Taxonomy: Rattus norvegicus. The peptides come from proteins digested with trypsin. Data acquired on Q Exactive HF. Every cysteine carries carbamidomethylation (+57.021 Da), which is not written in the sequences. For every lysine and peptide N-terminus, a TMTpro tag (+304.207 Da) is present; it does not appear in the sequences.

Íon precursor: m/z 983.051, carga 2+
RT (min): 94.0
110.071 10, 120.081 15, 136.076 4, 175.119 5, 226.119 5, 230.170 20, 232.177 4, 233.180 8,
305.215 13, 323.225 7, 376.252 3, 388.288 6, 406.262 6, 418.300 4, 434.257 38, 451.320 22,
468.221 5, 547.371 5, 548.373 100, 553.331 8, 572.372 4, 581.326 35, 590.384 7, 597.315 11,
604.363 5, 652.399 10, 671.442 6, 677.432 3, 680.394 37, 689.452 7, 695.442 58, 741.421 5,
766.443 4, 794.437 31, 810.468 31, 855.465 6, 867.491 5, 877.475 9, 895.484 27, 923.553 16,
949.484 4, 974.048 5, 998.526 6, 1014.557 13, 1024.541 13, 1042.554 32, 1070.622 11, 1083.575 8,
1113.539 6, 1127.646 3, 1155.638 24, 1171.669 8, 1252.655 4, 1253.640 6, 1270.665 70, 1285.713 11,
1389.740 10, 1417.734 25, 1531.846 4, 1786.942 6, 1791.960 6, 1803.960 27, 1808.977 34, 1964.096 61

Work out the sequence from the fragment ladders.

The precursor at m/z 983.051, charge 2+, has a neutral mass of 1964.087 Da.

The y-ion series, read from the C-terminus, with a start of 19.018 (water plus a proton):
y1 451.320: +432.302 = K(+304.21)
y2 548.373: +97.053 = P
y3 695.442: +147.069 = F
y4 810.468: +115.026 = D
y5 923.553: +113.085 = L/I
y6 1070.622: +147.069 = F
y7 1171.669: +101.047 = T
y8 1285.713: +114.044 = N
y10 1531.846: +246.133 = a gap, perhaps F + V
Delta (MH+ - last y): 433.25 = E with the terminal +304.21

b ions in order from the N-terminus, measured from a proton (1.007):
b1 434.257: +433.250 = E with the terminal +304.21
b2 581.326: +147.069 = F
b3 680.394: +99.068 = V
b4 794.437: +114.043 = N
b5 895.484: +101.047 = T
b6 1042.554: +147.070 = F
b7 1155.638: +113.084 = L/I
b8 1270.665: +115.027 = D
b9 1417.734: +147.069 = F
Going from the last b ion to the whole peptide (MH+ minus water): 529.35 = a gap, perhaps K(+304.21) + P

Match = EFVNTFIDFPK, mass (calc.) = 1964.090 Da. The ladders do not distinguish L from I.

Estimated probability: 99%
Identified fragments: 120.081 -> immonium F; 305.215 -> cleaved tag; 406.262 -> a(1); 434.257 -> b(1); 451.320 -> y(1); 548.373 -> y(2); 553.331 -> a(2); 581.326 -> b(2); 652.399 -> a(3); 677.432 -> y(3)-H2O; 680.394 -> b(3); 695.442 -> y(3); 766.443 -> a(4); 794.437 -> b(4); 810.468 -> y(4); 867.491 -> a(5); 877.475 -> b(5)-H2O; 895.484 -> b(5); 923.553 -> y(5); 974.048 -> precursor-H2O 2+; 1014.557 -> a(6); 1024.541 -> b(6)-H2O; 1042.554 -> b(6); 1070.622 -> y(6); 1127.646 -> a(7); 1155.638 -> b(7); 1171.669 -> y(7); 1252.655 -> b(8)-H2O; 1253.640 -> b(8)-NH3; 1270.665 -> b(8); 1285.713 -> y(8); 1389.740 -> a(9); 1417.734 -> b(9); 1531.846 -> y(10)